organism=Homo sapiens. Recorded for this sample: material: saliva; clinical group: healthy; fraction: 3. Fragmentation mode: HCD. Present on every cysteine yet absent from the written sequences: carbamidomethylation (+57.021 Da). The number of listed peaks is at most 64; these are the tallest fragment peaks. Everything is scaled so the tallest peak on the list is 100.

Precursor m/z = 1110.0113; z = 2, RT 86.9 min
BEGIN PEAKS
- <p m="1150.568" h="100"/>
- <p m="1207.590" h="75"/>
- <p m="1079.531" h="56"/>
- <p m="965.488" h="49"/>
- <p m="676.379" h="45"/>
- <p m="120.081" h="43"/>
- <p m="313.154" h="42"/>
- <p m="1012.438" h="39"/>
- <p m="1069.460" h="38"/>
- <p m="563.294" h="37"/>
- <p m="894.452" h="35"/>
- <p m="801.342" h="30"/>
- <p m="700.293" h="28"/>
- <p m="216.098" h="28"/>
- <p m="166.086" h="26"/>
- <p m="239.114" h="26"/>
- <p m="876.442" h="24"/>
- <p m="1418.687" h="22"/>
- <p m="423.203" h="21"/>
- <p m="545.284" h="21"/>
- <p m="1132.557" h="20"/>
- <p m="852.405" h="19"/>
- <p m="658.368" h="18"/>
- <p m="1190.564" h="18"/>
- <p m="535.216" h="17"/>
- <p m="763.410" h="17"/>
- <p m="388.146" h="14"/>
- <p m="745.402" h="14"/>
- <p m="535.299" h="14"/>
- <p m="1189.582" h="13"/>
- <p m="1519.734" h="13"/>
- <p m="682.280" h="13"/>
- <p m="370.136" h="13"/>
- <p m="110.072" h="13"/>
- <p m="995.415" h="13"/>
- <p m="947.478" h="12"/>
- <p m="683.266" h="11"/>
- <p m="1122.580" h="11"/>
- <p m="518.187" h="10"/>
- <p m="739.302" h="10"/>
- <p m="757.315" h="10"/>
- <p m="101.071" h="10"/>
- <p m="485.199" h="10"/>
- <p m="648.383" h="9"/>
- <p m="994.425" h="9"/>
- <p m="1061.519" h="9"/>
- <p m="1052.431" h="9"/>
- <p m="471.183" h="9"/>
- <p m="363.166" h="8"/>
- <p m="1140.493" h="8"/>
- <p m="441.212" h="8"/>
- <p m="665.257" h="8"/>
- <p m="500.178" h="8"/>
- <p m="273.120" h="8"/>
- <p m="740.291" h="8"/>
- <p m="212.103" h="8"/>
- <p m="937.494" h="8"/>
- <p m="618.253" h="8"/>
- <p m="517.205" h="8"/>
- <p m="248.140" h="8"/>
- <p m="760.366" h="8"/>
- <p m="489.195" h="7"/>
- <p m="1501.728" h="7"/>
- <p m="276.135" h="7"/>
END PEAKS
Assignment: HTGPGILSMANAGPNTN(deam)GSQFF, probability 98%
PTMs: deamidation on N17; Formula: C96H143N27O32S; Share of listed intensity explained: 89%; Protein: Peptidyl-prolyl cis-trans isomerase A (PPIA, P62937); Residues: 92-113; Neutral mass: 2218.008 Da
Fragment matches:
* 101.071 = immonium Q
* 110.072 = immonium H
* 120.081 = immonium F
* 166.086 = y1+
* 212.103 = internal PN
* 216.098 = internal NT
* 239.114 = b2+
* 248.140 = internal QF-CO
* 273.120 = internal GSQ
* 276.135 = internal QF
* 313.154 = y2+
* 363.166 = internal SQF
* 388.146 = internal NTN(deam)G
* 423.203 = y3-H2O+
* 441.212 = y3+
* 485.199 = internal PNTN(deam)G
* 535.299 = a6+
* 545.284 = b6-H2O+
* 563.294 = b6+
* 648.383 = a7+
* 658.368 = b7-H2O+
* 676.379 = b7+
* 682.280 = y6-H2O+
* 683.266 = y6-NH3+
* 700.293 = y6+
* 745.402 = b8-H2O+
* 760.366 = b16++
* 763.410 = b8+
* 801.342 = y7+
* 876.442 = b9-H2O+
* 894.452 = b9+
* 937.494 = a10+
* 947.478 = b10-H2O+
* 965.488 = b10+
* 994.425 = y9-H2O+
* 995.415 = y9-NH3+
* 1012.438 = y9+
* 1052.431 = y10-NH3+
* 1061.519 = b11-H2O+
* 1069.460 = y10+
* 1079.531 = b11+
* 1122.580 = a12+
* 1132.557 = b12-H2O+
* 1140.493 = y11+
* 1150.568 = b12+
* 1189.582 = b13-H2O+
* 1190.564 = b13-NH3+
* 1207.590 = b13+
* 1418.687 = b15+
* 1501.728 = b16-H2O+
* 1519.734 = b16+